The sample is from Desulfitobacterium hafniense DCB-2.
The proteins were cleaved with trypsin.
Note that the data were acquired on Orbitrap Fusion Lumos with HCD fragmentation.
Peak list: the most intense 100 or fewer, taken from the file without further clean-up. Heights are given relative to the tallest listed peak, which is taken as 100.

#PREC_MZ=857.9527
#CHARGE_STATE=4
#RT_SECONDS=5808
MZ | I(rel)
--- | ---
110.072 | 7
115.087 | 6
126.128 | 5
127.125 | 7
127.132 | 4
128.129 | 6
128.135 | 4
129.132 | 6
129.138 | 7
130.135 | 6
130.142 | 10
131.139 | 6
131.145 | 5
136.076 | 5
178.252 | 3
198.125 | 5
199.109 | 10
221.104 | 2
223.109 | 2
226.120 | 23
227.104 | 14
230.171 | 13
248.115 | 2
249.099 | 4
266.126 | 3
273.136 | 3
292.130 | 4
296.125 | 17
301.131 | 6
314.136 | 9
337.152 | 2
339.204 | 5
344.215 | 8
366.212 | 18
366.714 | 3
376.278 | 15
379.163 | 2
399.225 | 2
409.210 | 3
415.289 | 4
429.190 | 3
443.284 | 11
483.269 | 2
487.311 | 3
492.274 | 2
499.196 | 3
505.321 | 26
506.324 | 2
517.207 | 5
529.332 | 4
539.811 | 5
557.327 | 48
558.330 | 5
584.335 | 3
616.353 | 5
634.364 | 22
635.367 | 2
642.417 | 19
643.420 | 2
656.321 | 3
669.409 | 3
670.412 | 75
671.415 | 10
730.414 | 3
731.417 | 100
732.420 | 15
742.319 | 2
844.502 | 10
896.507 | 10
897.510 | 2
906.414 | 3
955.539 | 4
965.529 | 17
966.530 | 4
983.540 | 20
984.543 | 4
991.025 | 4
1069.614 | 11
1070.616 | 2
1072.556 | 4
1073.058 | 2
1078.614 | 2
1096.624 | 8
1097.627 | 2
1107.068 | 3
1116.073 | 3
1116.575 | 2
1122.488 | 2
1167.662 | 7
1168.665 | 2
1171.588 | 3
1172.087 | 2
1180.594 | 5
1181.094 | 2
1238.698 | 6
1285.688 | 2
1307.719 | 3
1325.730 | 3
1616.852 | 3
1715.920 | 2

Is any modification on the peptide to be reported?
Yes. To be listed: a TMT 6/10/11-plex tag on the N-terminus and a TMT 6/10/11-plex tag on K26.

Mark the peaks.
110.072 immonium H; 126.128 tag reporter; 127.125 tag reporter; 127.132 tag reporter; 128.129 tag reporter; 128.135 tag reporter; 129.132 tag reporter; 129.138 tag reporter; 130.135 tag reporter; 130.142 tag reporter; 131.139 tag reporter; 131.145 tag reporter; 136.076 immonium Y; 198.125 internal PQ-28; 199.109 internal PE-28; 226.120 internal PQ; 227.104 internal PE; 230.171 whole tag; 266.126 internal QH; 273.136 internal HY-28; 292.130 internal YQ; 296.125 internal PES-18; 301.131 internal HY; 314.136 internal PES; 339.204 internal PQL; 344.215 b1; 366.212 y4(2+); 366.714 y4(2+) isotope; 376.278 y1; 379.163 internal SYQ; 415.289 a2; 429.190 internal QHY; 443.284 b2; 487.311 y2-18; 505.321 y2; 506.324 y2 isotope; 517.207 internal HYSE; 529.332 a3; 557.327 b3; 558.330 b3 isotope; 616.353 y3-18; 634.364 y3; 635.367 y3 isotope; 642.417 a4; 643.420 a4 isotope; 670.412 b4; 671.415 b4 isotope; 731.417 y4; 732.420 y4 isotope; 844.502 y5; 896.507 b6; 897.510 b6 isotope; 955.539 y6-17; 965.529 b7-18; 966.530 b7-18 isotope; 983.540 b7; 984.543 b7 isotope; 991.025 b16(2+); 1069.614 y7; 1070.616 y7 isotope; 1072.556 b17(2+); 1073.058 b17(2+) isotope; 1078.614 b8-18; 1096.624 b8; 1097.627 b8 isotope; 1107.068 b18-18(2+); 1116.073 b18(2+); 1116.575 b18(2+) isotope; 1167.662 b9; 1168.665 b9 isotope; 1171.588 b19-18(2+); 1172.087 b19-18(2+) isotope; 1180.594 b19(2+); 1181.094 b19(2+) isotope; 1238.698 b10; 1285.688 y9; 1307.719 b11-18; 1325.730 b11; 1616.852 b13; 1715.920 b14

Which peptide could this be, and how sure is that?
(tmt)-NVNIPESIAASYQVQHYSEPQLPEEK(tmt)
Estimated probability: 99%

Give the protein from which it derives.
NMT1/THI5 like domain protein (Dhaf_2659, B8FW73), residues 269 to 294.